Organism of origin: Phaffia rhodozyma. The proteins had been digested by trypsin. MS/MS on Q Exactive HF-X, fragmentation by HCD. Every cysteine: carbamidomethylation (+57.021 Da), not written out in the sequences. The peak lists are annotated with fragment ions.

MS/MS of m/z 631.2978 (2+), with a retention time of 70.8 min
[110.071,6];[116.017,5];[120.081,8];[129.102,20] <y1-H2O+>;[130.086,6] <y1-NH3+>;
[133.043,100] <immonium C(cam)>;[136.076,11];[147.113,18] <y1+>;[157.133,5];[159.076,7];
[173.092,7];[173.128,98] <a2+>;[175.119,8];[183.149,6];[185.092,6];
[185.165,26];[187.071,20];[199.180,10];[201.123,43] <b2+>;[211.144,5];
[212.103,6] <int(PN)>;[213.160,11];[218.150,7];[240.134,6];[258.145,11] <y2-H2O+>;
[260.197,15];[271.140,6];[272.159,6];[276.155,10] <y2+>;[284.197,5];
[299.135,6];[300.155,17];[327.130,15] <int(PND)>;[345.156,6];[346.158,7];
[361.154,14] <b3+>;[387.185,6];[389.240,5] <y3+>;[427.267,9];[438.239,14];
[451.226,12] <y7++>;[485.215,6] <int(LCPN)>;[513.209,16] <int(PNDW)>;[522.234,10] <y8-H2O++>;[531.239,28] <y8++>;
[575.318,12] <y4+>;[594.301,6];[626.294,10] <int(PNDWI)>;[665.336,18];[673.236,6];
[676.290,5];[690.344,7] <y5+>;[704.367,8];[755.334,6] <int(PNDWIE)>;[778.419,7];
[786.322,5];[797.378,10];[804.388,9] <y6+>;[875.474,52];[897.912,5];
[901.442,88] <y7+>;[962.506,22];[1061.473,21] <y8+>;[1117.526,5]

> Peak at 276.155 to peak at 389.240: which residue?
It works out to 113.085, which fits leucine or isoleucine (L/I) (residue mass 113.084).

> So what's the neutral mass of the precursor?
Take the m/z, subtract 1.00728, multiply what remains by 2, and you get 1260.581 Da.

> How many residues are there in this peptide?
It contains 10 residues.

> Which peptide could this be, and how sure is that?
SLCPNDWIEK
How sure: near certain, 99%
Other contenders: none in contention

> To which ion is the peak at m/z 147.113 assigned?
m/z 147.113, ion y1+, the last residue (K), charge 1+.

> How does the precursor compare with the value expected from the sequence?
With a calculated m/z of 631.2977, the error comes to +0.1 ppm.